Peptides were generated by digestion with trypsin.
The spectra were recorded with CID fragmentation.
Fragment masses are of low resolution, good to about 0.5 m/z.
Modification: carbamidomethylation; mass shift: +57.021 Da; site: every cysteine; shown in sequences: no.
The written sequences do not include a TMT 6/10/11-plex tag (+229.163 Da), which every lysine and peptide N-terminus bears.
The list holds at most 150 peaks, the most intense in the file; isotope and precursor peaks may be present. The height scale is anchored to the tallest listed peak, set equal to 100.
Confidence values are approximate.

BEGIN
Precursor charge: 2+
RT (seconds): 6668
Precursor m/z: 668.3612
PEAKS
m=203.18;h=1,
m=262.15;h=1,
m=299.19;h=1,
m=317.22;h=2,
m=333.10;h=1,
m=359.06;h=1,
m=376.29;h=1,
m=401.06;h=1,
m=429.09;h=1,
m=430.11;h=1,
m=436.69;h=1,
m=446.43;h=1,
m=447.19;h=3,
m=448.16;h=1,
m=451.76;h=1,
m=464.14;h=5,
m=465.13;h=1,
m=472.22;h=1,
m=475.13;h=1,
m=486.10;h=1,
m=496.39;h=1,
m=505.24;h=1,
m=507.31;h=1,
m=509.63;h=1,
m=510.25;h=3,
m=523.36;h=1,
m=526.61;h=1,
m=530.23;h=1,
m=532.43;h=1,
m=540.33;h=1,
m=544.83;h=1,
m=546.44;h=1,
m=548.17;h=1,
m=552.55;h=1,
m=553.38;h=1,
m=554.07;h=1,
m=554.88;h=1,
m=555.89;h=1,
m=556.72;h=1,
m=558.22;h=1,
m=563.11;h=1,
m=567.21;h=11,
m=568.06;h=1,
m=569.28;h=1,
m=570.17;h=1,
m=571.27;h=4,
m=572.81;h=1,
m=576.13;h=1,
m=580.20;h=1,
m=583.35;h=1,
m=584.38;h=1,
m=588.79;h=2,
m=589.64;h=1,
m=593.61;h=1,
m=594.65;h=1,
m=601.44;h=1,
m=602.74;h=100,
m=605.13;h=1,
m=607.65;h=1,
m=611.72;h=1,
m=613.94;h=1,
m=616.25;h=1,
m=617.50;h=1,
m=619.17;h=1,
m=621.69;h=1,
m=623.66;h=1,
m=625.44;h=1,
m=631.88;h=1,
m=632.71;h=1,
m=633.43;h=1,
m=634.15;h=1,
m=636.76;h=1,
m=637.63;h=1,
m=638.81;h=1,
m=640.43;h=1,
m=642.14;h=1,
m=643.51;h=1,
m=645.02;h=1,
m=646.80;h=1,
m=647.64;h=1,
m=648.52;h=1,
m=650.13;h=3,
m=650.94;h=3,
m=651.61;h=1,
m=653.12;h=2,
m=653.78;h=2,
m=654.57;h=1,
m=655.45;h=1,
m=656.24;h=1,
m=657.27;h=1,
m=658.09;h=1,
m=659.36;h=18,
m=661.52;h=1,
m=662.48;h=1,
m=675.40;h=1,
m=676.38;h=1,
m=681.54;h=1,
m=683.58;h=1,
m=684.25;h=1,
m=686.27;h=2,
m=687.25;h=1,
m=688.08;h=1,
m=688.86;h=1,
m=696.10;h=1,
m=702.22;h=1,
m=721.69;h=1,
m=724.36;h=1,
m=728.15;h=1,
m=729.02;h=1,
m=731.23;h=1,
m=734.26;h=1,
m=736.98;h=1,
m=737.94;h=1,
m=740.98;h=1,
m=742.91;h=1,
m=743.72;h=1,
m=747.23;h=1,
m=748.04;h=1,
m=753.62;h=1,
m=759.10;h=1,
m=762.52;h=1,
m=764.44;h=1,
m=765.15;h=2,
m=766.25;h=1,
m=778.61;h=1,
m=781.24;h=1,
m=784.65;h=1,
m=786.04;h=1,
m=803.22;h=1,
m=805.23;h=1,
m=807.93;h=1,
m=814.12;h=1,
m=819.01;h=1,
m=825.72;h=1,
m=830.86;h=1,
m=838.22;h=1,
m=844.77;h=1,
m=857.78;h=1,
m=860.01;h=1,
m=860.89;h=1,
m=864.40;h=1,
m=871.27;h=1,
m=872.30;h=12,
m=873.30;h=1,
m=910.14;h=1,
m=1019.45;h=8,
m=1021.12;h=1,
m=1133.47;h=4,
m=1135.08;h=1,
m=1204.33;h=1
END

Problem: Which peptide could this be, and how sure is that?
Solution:
* EIVDWFNAL (prob. 99%)

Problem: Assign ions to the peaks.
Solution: 447.19 y_4-NH3, 448.16 y_4-NH3 isotope, 464.14 y_4, 465.13 y_4 isotope, 571.27 b_3, 650.13 y_5, 659.36 p-H2O²⁺, 686.27 b_4, 687.25 b_4 isotope, 765.15 y_6, 766.25 y_6 isotope, 872.30 b_5, 873.30 b_5 isotope, 1019.45 b_6, 1133.47 b_7

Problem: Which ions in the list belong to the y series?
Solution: y4, y5 and y6.

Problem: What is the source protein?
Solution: Arf-GAP with dual PH domain-containing protein 2 (Adap2, Q8R2V5), residues 220 to 228 (other genes whose proteins hold it: 1).

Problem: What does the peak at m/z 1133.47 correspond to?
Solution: For m/z 1133.47, the assignment is b_7: the first 7 residues (EIVDWFN), charge 1+.